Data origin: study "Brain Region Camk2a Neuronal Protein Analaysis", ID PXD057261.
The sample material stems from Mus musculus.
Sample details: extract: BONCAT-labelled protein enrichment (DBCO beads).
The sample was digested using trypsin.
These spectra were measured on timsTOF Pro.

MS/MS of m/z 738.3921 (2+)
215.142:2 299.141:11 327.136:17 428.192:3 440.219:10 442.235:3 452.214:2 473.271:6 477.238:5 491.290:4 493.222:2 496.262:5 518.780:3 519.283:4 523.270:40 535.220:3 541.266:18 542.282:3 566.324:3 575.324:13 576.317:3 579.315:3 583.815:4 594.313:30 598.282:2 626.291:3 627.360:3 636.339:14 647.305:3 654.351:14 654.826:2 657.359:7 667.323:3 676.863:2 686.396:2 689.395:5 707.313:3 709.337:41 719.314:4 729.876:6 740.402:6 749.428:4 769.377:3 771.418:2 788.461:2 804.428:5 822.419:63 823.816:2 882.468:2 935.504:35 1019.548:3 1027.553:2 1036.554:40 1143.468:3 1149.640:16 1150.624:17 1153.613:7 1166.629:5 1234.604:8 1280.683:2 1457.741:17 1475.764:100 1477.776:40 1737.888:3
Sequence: YYITIIDAPGH[+57.0215]R
How sure: 70%
Fragment ions: 299.141 a2, 327.136 b2, 440.219 b3, 491.290 int. YITI, 518.780 y9 2+, 523.270 y4, 541.266 b4, 566.324 y10-H2O 2+, 575.324 y10 2+, 594.313 y5, 636.339 b5-H2O, 654.351 b5, 709.337 y6, 729.876 prec-NH3 2+, 749.428 b6-H2O, 822.419 y7, 882.468 b7, 935.504 y8, 1036.554 y9, 1149.640 y10, 1475.764 prec